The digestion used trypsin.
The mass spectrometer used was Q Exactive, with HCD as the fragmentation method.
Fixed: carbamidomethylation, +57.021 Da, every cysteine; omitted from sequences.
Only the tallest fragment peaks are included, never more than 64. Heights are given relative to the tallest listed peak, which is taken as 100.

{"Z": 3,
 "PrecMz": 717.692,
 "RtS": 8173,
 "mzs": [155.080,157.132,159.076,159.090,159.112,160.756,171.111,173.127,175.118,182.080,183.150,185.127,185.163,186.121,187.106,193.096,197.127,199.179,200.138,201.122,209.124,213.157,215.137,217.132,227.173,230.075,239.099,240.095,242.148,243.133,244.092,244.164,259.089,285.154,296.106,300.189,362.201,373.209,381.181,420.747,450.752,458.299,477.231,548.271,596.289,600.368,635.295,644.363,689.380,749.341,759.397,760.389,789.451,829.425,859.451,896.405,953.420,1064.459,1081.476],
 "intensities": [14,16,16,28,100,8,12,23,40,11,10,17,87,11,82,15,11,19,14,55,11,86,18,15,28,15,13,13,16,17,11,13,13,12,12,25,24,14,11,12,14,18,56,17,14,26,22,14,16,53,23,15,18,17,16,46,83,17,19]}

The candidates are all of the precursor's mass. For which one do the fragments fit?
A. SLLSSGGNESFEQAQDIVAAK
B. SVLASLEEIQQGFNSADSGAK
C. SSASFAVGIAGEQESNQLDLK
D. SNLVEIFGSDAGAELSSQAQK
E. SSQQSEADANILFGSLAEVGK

The answer is B, SVLASLEEIQQGFNSADSGAK. b and y ions with a match: 1 for A, 11 for B, 0 for C, 0 for D and 0 for E.

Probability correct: 99%
Annotated peaks:
157.13 → internal LA-CO
159.08 → internal AS
159.11 → a2
185.13 → internal LA
185.16 → internal VL-CO
187.11 → b2
200.14 → y2-H2O
201.12 → y2-NH3
213.16 → internal VL
215.14 → internal LE-CO
242.15 → internal IQ
243.13 → internal LE
259.09 → internal EE
300.19 → b3
362.20 → y4
477.23 → y5
548.27 → y6
635.30 → y7
749.34 → y8
829.43 → b8
896.41 → y9
953.42 → y10
1064.46 → y11-NH3
1081.48 → y11